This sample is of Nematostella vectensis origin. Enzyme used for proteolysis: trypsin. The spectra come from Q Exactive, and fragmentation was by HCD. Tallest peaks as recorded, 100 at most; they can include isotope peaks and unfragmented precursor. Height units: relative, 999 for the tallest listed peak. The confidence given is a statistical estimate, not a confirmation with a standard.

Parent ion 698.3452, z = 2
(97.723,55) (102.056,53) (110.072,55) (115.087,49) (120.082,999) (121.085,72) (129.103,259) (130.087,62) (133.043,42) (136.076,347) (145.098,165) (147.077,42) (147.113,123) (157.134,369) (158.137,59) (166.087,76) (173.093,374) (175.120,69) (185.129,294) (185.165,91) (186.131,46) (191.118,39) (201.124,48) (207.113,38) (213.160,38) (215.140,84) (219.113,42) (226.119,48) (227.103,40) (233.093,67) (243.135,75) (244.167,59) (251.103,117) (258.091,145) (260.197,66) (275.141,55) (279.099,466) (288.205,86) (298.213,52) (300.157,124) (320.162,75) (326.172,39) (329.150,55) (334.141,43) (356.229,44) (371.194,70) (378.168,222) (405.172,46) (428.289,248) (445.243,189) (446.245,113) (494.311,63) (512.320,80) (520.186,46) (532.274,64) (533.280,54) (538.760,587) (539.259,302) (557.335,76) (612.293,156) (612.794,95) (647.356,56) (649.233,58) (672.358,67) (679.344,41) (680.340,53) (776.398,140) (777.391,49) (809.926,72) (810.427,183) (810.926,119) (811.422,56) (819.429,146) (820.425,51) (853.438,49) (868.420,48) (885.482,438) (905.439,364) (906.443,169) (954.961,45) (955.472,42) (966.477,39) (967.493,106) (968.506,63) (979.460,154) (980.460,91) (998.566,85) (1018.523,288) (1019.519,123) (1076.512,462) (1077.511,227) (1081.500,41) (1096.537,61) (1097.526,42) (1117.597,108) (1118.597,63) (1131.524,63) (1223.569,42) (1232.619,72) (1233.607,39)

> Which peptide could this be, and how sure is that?
YDVIEERPEVF - 99%

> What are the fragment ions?
166.087,y1
647.356,y5
776.398,y6
1018.523,y8
1117.597,y9
1232.619,y10
279.099,b2
378.168,b3
905.439,b7
251.103,a2
326.172,PEV internal
102.056,immonium E
120.082,immonium F
136.076,immonium Y
121.085,immonium F 13C
906.443,b7 13C
1019.519,y8 13C
1118.597,y9 13C

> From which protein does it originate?
Uncharacterized protein (NEMVEDRAFT_v1g233699, A7SXL2), residues 167 to 177.

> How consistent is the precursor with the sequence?
The mass error is +2.9 ppm, as the calculated m/z is 698.3432.

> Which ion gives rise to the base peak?
At m/z 120.082 the ion is immonium F, which denotes the immonium ion of phenylalanine.